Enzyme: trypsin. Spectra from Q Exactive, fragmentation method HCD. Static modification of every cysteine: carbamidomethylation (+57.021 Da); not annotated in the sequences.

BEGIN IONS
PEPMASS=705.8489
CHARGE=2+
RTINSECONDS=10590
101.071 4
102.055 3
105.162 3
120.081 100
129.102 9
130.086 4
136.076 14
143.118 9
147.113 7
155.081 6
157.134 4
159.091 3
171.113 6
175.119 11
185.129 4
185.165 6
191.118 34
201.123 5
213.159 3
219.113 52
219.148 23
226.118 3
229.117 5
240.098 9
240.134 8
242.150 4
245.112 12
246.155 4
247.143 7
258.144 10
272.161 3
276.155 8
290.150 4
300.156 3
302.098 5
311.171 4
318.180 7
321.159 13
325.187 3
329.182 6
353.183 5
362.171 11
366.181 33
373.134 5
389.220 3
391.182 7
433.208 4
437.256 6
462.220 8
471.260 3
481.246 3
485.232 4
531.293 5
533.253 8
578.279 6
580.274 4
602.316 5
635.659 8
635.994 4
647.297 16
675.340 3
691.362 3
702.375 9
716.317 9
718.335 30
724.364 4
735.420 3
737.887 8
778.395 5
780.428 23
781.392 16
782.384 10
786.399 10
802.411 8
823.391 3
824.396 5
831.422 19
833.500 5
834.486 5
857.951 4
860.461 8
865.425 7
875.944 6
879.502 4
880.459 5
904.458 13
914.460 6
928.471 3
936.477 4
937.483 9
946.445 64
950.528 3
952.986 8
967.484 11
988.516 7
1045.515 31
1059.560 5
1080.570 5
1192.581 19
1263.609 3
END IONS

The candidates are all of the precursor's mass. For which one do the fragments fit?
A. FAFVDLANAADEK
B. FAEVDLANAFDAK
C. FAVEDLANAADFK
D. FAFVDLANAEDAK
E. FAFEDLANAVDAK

Answer: A
Matched ions (b and y): 15 for A, 5 for B, 6 for C, 13 for D and 6 for E.

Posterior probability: 99%
Peaks accounted for: 147.113 is y1; 276.155 is y2; 391.182 is y3; 462.220 is y4; 533.253 is y5; 647.297 is y6; 718.335 is y7; 831.422 is y8; 946.445 is y9; 1045.515 is y10; 1192.581 is y11; 1263.609 is y12; 219.113 is b2; 366.181 is b3; 580.274 is b5; 129.102 is y1-18; 130.086 is y1-17; 258.144 is y2-18; 191.118 is a2; 157.134 is internal LA-28; 185.129 is internal LA; 201.123 is internal DL-28; 219.148 is internal FV-28; 229.117 is internal DL; 247.143 is internal FV; 300.156 is internal DLA; 318.180 is internal AFV; 362.171 is internal FVD; 433.208 is internal AFVD; 102.055 is Imm-E; 120.081 is Imm-F